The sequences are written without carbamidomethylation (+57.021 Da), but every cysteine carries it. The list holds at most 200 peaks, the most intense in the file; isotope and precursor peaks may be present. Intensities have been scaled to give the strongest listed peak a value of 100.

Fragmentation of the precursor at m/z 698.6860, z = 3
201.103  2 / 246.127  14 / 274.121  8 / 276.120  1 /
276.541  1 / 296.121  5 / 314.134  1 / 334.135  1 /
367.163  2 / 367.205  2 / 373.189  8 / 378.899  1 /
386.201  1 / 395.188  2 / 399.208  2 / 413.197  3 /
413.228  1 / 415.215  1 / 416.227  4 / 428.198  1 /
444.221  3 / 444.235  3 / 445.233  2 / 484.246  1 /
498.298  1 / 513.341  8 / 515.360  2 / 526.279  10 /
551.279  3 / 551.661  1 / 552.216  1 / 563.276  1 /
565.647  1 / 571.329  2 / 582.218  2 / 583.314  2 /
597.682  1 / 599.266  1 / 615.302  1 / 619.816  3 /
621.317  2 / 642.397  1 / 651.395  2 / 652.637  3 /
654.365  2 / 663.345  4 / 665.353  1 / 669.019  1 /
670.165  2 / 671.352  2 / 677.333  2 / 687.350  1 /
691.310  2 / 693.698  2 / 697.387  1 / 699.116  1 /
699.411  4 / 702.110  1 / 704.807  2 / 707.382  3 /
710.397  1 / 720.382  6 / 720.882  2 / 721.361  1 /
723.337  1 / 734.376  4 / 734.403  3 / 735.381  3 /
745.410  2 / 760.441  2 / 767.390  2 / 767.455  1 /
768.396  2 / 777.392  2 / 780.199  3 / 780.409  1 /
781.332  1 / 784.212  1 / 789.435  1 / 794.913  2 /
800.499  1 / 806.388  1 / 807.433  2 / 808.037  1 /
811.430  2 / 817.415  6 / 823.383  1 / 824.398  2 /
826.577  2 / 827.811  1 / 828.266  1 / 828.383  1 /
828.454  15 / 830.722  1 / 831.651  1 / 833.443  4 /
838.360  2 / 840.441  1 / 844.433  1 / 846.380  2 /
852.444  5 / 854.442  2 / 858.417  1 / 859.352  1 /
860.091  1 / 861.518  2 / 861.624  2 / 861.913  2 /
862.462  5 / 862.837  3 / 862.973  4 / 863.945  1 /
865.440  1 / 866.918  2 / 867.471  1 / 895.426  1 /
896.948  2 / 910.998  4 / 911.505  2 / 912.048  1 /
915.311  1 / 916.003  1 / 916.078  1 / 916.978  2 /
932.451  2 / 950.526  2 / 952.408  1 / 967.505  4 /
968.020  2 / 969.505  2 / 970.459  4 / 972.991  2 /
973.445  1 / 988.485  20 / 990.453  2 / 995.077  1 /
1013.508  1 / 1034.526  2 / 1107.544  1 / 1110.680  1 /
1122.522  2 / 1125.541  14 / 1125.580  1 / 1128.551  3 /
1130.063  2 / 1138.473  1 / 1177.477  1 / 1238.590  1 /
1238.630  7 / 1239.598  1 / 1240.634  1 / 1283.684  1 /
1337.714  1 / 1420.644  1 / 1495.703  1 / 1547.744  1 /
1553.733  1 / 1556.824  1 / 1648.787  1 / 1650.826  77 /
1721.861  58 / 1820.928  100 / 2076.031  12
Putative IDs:
* CIVAPDTVIHCEGEPIKR (prob. 0.99)
PTMs: only the fixed ones; Formula: C89H148N26O28S2; Explained intensity: 57%; Precursor neutral mass: 2093.036 Da; Order taken from the database: D6-V8, E12-G13, E14-R18
Ions assigned: 642.397 (y5), 828.454 (y7), 988.485 (y8), 1125.541 (y9), 563.276 (y9^2), 1238.630 (y10), 619.816 (y10^2), 777.392 (y13^2), 1650.826 (y14), 1721.861 (y15), 1820.928 (y16), 967.505 (y17^2), 274.121 (b2), 373.189 (b3), 444.221 (b4), 969.505 (b9), 811.430 (y7-NH3), 1107.544 (y9-H2O), 246.127 (a2), 296.121 (int. PDT-H2O), 314.134 (int. PDT), 663.345 (int. PDTVIH)

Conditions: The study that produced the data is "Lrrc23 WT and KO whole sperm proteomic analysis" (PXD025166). The sample under study is from Mus musculus. Experimental condition: material: sperm; genotype: wild type; extract: urea lysate, trypsin digest. Proteins were proteolysed with trypsin. The peptides were measured on timsTOF Pro.